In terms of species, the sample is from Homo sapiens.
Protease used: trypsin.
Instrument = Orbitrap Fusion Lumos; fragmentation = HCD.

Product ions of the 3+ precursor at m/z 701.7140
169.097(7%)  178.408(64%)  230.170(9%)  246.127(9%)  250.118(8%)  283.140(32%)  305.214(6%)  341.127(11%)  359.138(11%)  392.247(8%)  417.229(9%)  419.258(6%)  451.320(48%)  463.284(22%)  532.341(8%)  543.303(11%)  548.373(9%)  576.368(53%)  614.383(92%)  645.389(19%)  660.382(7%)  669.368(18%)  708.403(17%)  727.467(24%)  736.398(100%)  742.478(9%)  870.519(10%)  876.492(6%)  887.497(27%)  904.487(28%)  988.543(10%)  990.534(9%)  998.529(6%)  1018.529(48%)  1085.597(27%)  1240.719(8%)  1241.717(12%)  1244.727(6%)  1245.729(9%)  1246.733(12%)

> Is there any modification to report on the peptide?
Modified: yes (a TMTpro tag on the N-terminus, carbamidomethylation on C4, carbamidomethylation on C10 and a TMTpro tag on K13).

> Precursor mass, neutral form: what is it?
It comes to 2102.120 Da, via (m/z − 1.00728) × 3.

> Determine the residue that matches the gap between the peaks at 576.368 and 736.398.
Gap 160.030: cysteine (C) with carbamidomethylation, residue mass 160.031.

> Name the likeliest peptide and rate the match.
{"[TMTpro]-SALC[Carbamidomethyl]PANPTC[Carbamidomethyl]IYK[TMTpro]": "almost certain"}

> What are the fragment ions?
ion	m/z
internal-PA	169.097
internal-PAN	283.140
tag ion	305.214
internal-PTC[Carbamidomethyl]-H2O	341.127
internal-PTC[Carbamidomethyl]	359.138
b(1)+	392.247
y(1)+	451.320
b(2)+	463.284
y(6)++	543.303
a(3)+	548.373
b(3)+	576.368
y(2)+	614.383
a(4)+	708.403
y(3)+	727.467
b(4)+	736.398
a(6)+	876.492
y(4)+	887.497
b(6)+	904.487
y(5)+	988.543
a(7)+	990.534
b(7)+	1018.529
y(6)+	1085.597